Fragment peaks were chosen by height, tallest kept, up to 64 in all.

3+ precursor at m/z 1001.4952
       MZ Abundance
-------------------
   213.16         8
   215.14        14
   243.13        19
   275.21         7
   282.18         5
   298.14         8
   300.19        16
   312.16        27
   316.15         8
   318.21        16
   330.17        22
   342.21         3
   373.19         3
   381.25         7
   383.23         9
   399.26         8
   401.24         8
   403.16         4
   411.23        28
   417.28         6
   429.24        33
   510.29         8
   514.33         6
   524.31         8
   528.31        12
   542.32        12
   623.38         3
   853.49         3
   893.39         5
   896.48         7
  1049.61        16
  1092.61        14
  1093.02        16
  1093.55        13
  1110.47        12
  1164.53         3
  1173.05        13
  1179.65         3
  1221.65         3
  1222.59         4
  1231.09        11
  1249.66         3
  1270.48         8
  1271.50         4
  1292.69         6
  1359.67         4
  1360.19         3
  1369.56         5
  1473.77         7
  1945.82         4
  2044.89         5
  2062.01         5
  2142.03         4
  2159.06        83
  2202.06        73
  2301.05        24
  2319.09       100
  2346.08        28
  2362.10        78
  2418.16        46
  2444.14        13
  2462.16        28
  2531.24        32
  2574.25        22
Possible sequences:
1. IESVLVC(cam)PNSNC(cam)ISHAEPVSSSFAVK(carb)K (outside chance)
Labelled peaks: y21 at 2362.10, y20 at 2202.06, b4 at 429.24, b4-18 at 411.23, b3-18 at 312.16, b3 at 330.17, y23 at 2574.25, b2 at 243.13, SVL internal at 300.19, y2 at 318.21, y20-17(2+) at 1093.02, y10 at 1092.61, a2 at 215.14, y22-17 at 2444.14, y21-17(2+) at 1173.05, b5 at 542.32, y22(2+) at 1231.09, ESV internal at 316.15, VL internal at 213.16, b5-18 at 524.31, AEP internal at 298.14, SVLV internal at 399.26, a4 at 401.24, y8 at 896.48, a5 at 514.33, y3 at 417.28, y12 at 1292.69, SVL-18 internal at 282.18, y22-17(2+) at 1222.59, y11 at 1221.65, LVC(cam) internal at 373.19, b6-18 at 623.38

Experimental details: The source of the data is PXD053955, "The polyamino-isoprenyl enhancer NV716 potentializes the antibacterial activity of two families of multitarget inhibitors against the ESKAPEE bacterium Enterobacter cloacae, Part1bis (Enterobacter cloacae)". Sample: Enterobacter cloacae. Sample details: strain: ATCC 23355; material: cell lysate; extract: streptavidin enrichment of click-labelled proteins. The proteins underwent trypsin digestion. Which instrument? Q Exactive Plus. These are deconvoluted peaks, so an ion of higher charge, the precursor included, can appear at its 1+ m/z.